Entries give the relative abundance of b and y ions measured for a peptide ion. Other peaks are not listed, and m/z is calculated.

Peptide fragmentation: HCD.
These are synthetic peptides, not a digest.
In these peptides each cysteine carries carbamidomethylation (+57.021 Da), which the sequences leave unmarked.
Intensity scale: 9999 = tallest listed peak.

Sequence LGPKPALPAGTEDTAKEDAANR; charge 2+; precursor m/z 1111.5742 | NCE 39
(175.12,1400)(y1) (268.17,500)(b3) (289.16,200)(y2) (360.20,500)(y3) (396.26,600)(b4) (431.24,9999)(y4)
(493.31,300)(b5) (546.26,1800)(y5) (564.35,2300)(b6) (675.31,700)(y6) (677.43,1200)(b7) (689.32,200)(y13++)
(773.36,1000)(y15++) (803.40,600)(y7) (874.44,800)(y8) (975.49,5600)(y9) (1090.51,1100)(y10) (1219.55,400)(y11)
(1320.60,300)(y12) (1377.62,800)(y13) (1448.66,500)(y14) (1545.71,5698)(y15) (1658.80,500)(y16) (1729.84,400)(y17)
(1826.89,1700)(y18)

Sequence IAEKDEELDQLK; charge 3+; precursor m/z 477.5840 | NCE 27
(147.11,400)(y1) (185.13,700)(b2) (260.20,300)(y2) (388.26,400)(y3) (408.19,100)(b7++) (503.28,1000)(y4)
(559.29,1700)(y9++) (616.37,900)(y5) (623.81,2300)(y10++) (642.82,100)(b11++) (659.33,9999)(y11++) (686.34,100)(b6)
(745.41,500)(y6) (815.38,500)(b7) (874.45,400)(y7) (989.48,1100)(y8) (1117.57,300)(y9) (1171.55,200)(b10)

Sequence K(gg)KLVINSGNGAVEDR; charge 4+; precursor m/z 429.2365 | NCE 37
(175.12,6699)(y1) (186.12,200)(b2++) (259.63,500)(y4++) (290.15,4899)(y2) (371.24,1200)(b2) (419.19,9999)(y3)
(449.28,300)(b7++) (484.32,1899)(b3) (518.26,8598)(y4) (563.32,900)(b10++) (583.39,4299)(b4) (589.29,1100)(y5)
(646.32,1800)(y6) (696.48,1800)(b5) (760.36,500)(y7) (810.52,500)(b6) (817.38,700)(y8) (904.41,400)(y9)
(954.57,300)(b8)

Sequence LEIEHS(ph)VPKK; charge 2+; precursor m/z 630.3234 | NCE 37
(147.11,7797)(y1) (243.13,9999)(b2) (275.21,1999)(y2) (372.26,7402)(y3) (471.33,2400)(y4) (509.26,1200)(y8++)
(775.39,2900)(y6)

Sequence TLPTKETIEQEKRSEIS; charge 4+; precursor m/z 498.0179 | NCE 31
(106.05,1100)(y1) (215.14,1600)(b2) (219.13,300)(y2) (360.21,200)(y6++) (386.22,100)(b7++) (466.92,200)(b12+++)
(488.76,400)(y8++) (526.28,400)(y13+++) (547.97,1100)(b14+++) (553.28,200)(y9++) (559.96,400)(y14+++) (571.31,100)(b10++)
(591.31,200)(y5) (592.31,9999)(y15+++) (609.82,200)(y10++) (630.01,100)(y16+++) (660.34,700)(y11++) (670.38,100)(b6)
(719.40,300)(y6) (724.86,1200)(y12++) (788.91,1600)(y13++) (821.44,100)(b14++) (839.44,1700)(y14++) (848.45,200)(y7)
(976.51,200)(y8) (1105.55,100)(y9)

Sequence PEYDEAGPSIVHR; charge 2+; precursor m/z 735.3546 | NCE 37
(175.12,4499)(y1) (227.10,9999)(b2) (312.18,2199)(y2) (354.71,400)(y6++) (383.22,300)(y7++) (390.17,1200)(b3)
(411.25,1899)(y3) (505.19,2800)(b4) (524.33,700)(y4) (611.36,700)(y5) (634.24,500)(b5) (705.27,300)(b6)
(708.42,3999)(y6) (762.29,200)(b7) (765.44,7900)(y7) (836.47,6801)(y8) (965.52,5200)(y9) (1080.54,4599)(y10)
(1243.61,5097)(y11) (1372.65,1800)(y12)

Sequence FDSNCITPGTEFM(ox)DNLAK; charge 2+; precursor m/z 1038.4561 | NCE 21
(464.18,213)(b4) (624.21,851)(b5) (737.29,1701)(b6) (838.34,3191)(b7) (854.41,425)(y7) (907.41,425)(y16++)
(983.45,425)(y8) (1141.52,425)(y10) (1222.50,213)(b11) (1238.57,9999)(y11) (1339.62,3830)(y12) (1452.70,851)(y13)

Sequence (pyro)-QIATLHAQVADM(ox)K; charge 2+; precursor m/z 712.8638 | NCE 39
(147.11,5097)(y1) (225.12,1400)(b2) (294.15,8798)(y2) (296.16,4699)(b3) (397.21,8700)(b4) (409.18,1999)(y3)
(458.22,1200)(y8++) (480.21,1999)(y4) (510.29,1200)(b5) (579.28,800)(y5) (647.35,9999)(b6) (707.34,700)(y6)
(718.39,6401)(b7) (778.38,1200)(y7) (846.45,8998)(b8) (915.44,900)(y8) (945.52,2900)(b9) (1016.55,1400)(b10)
(1028.52,300)(y9) (1131.58,2600)(b11)

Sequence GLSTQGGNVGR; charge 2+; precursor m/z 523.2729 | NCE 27
(171.11,2900)(b2) (175.12,300)(y1) (232.14,1400)(y2) (258.14,1300)(b3) (331.21,500)(y3) (344.18,1600)(y7++)
(359.19,300)(b4) (394.70,1700)(y8++) (438.22,1999)(y9++) (445.25,400)(y4) (487.25,500)(b5) (494.76,200)(y10++)
(502.27,1600)(y5) (544.27,100)(b6) (559.29,9999)(y6) (687.35,4699)(y7) (788.40,1999)(y8) (814.41,100)(b9)
(875.43,3200)(y9)

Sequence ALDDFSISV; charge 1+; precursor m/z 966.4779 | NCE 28
(185.13,2739)(b2) (205.12,1904)(y2) (300.16,2380)(b3) (318.20,595)(y3) (405.23,476)(y4) (415.18,8451)(b4)
(552.30,357)(y5) (562.25,5478)(b5) (649.28,9999)(b6) (762.37,2380)(b7) (849.40,1310)(b8)

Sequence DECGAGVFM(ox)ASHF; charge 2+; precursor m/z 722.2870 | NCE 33
(166.09,1400)(y1) (245.08,8398)(b2) (303.15,9999)(y2) (378.16,400)(y6++) (390.18,5200)(y3) (405.11,3401)(b3)
(461.21,4499)(y4) (462.13,1899)(b4) (520.24,200)(y10++) (533.17,900)(b5) (590.19,700)(b6) (600.25,700)(y11++)
(608.25,3798)(y5) (689.26,200)(b7) (755.32,8300)(y6) (854.39,1500)(y7) (911.41,6401)(y8) (982.45,2099)(y9)
(1039.47,3501)(y10) (1199.50,800)(y11)

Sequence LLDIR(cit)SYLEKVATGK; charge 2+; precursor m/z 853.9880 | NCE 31
(147.11,500)(y1) (204.13,1600)(y2) (227.18,2300)(b2) (305.18,2400)(y3) (342.20,9999)(b3) (376.22,2300)(y4)
(455.29,1700)(b4) (475.29,1400)(y5) (548.31,600)(y10++) (603.38,1600)(y6) (626.85,600)(y11++) (683.39,1500)(y12++)
(699.40,100)(b6) (740.90,1600)(y13++) (797.45,500)(y14++) (1008.57,2199)(y9) (1095.60,9301)(y10) (1104.59,100)(b9)
(1252.69,1600)(y11) (1331.76,300)(b11) (1480.80,200)(y13)